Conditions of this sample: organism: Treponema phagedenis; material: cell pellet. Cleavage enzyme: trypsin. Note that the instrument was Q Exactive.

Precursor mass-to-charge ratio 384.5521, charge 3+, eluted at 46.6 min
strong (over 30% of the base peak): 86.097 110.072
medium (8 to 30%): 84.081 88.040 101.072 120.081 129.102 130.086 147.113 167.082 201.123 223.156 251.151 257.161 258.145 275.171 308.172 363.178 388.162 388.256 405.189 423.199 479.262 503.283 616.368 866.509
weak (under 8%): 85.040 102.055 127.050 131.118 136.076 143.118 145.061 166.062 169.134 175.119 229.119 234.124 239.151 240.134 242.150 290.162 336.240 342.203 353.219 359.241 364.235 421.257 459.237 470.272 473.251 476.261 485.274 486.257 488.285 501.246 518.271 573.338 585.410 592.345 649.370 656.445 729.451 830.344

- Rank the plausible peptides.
  #1 [+42.0106]-IFLSNFIQK (confidence 85%)

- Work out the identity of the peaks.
  y1: 147.113
y2: 275.171
y3: 388.256
y5: 649.370
b4: 503.283
y1-18: 129.102
y1-17: 130.086
y2-18: 257.161
y2-17: 258.145
b4-18: 485.274
imm(K-17): 84.081
imm(L/I): 86.097
imm(Q): 101.072
imm(F): 120.081

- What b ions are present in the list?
  b4.

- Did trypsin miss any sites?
  Missed cleavages: none.